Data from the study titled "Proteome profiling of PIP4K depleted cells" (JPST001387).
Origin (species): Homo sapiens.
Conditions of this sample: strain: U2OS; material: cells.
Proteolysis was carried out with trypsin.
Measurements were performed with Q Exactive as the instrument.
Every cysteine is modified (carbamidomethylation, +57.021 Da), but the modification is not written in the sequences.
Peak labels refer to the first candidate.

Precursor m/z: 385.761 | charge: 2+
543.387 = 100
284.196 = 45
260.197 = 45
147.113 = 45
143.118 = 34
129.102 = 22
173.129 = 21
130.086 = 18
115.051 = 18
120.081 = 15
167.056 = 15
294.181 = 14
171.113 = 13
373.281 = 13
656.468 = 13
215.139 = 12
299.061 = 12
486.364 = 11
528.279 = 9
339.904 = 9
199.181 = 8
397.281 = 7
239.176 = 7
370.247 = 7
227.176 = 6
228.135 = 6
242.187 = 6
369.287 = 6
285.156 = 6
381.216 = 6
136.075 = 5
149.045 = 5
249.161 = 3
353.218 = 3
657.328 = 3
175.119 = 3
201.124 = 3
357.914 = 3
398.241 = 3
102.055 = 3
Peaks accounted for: y1 +K at 147.113 | y2 +L at 260.197 | y3 +I at 373.281 | y4 +L at 486.364 | y5 +G at 543.387 | y6 +L at 656.468 | b2 +GG at 115.051 | b3 +L at 228.135 | b4 +G at 285.156 | b5 +L at 398.241 | y1-H2O at 129.102 | y1-NH3 at 130.086 | y2-H2O at 242.187 | a5 at 370.247 | GL-CO internal at 143.118 | GL internal at 171.113 | LI-CO internal at 199.181 | LI internal at 227.176 | LGL internal at 284.196 | LGLI internal at 397.281
Peptide: GGLGLILK [99%]
Elemental formula: C36H67N9O9
Monoisotopic mass: 769.5062 Da
Backbone bonds with an ion: 6 of 7
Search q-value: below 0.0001
Protein: 26S proteasome non-ATPase regulatory subunit 10 (PSMD10, O75832)
Position in protein: 214-221
Precursor neutral mass: 769.507 Da